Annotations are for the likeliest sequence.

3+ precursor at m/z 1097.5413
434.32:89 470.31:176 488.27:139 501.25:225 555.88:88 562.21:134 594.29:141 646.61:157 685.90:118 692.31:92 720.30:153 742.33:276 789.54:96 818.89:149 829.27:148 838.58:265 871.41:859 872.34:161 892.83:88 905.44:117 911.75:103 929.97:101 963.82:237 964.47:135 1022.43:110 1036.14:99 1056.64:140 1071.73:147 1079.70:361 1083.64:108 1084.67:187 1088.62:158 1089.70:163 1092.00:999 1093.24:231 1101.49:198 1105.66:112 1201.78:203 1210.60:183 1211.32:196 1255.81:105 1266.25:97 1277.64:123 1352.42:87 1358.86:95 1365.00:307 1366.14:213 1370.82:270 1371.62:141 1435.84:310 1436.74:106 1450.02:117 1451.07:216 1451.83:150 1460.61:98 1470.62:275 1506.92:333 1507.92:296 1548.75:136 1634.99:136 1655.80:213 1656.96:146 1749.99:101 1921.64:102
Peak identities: 488.27 y4 | 1088.62 y10 | 1201.78 y11 | 1365.00 y12 | 1435.84 y13 | 1506.92 y14 | 1634.99 y15 | 1749.99 y16 | 1210.60 y23^2+ | 742.33 b6 | 871.41 b7 | 1083.64 b9 | 685.90 b12^2+ | 1655.80 b15 | 892.83 b16^2+ | 963.82 b18^2+ | 1101.49 b20^2+ | 470.31 y4-H2O | 1071.73 y10-NH3 | 1036.14 b19-H2O^2+ | 872.34 b7 13C | 1436.74 y13 13C | 1507.92 y14 13C | 1656.96 b15 13C
ID: QREEQAEPDGTEVADKAAYLQSLNSADLLK at M+1 - 0.50; or QREEQAEPDGTEVADKAAYLQ[+0.9840]SLNSADLLK - 0.10; or QREEQAEPDGTEVADKAAYLQSLN[+0.9840]SADLLK - 0.05
Neutral mass: 3289.602 Da (M+1 peak)

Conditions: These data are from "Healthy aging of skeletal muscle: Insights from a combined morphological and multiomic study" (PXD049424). The sample comes from Homo sapiens. Label-free proteomic profiling of healthy human skeletal muscle biopsies from two groups, to describe molecular differences in muscle under physiological conditions. The proteomes of the two groups were compared as part of a combined morphological, transcriptomic and proteomic study. Conditions of this sample: material: skeletal muscle biopsy; clinical group: healthy (no neuromuscular disorder); extract: whole tissue protein lysate, tryptic digest. Protein digestion was performed with trypsin. Fragment spectra were generated by HCD and measured on Orbitrap Fusion Lumos. Fragment tolerance: 0.5 m/z.